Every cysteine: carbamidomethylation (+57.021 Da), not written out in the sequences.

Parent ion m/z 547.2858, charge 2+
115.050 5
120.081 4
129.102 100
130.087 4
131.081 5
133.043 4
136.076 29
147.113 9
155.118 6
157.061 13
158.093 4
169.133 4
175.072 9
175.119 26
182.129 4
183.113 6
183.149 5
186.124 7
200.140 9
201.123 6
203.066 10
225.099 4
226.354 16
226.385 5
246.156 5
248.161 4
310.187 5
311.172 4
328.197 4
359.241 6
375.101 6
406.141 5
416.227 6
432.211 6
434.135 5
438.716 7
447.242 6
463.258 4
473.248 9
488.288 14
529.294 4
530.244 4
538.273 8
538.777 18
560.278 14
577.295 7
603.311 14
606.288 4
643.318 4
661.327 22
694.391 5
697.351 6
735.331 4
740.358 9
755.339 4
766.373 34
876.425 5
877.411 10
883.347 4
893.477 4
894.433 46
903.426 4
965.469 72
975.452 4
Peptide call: KAQYEEVAR
Match probability: 0.99
Competing matches: none
Modified residues: none
Elemental formula: C47H76N14O16
Explained intensity: 45%
Cleavages seen: 6 of 8
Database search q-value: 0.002
Species: Homo sapiens
Measured neutral mass: 1092.557 Da
Cleavage: one end was not made by the enzyme
Ion assignments:
175.119	y1
246.156	y2
603.311	y5
766.373	y6
894.433	y7
965.469	y8
200.140	b2
328.197	b3
158.093	y1-NH3
876.425	y7-H2O
877.411	y7-NH3
438.716	y7-H2O++
182.129	b2-H2O
183.113	b2-NH3
310.187	b3-H2O
311.172	b3-NH3
473.248	b4-H2O
538.777	p-NH3++
136.076	imm(Y)

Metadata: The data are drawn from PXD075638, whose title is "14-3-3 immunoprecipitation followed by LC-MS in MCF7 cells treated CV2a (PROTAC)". The sample is from Homo sapiens. The proteins underwent trypsin digestion. For these measurements the instrument was Orbitrap Exploris 480 and fragmentation was done by HCD.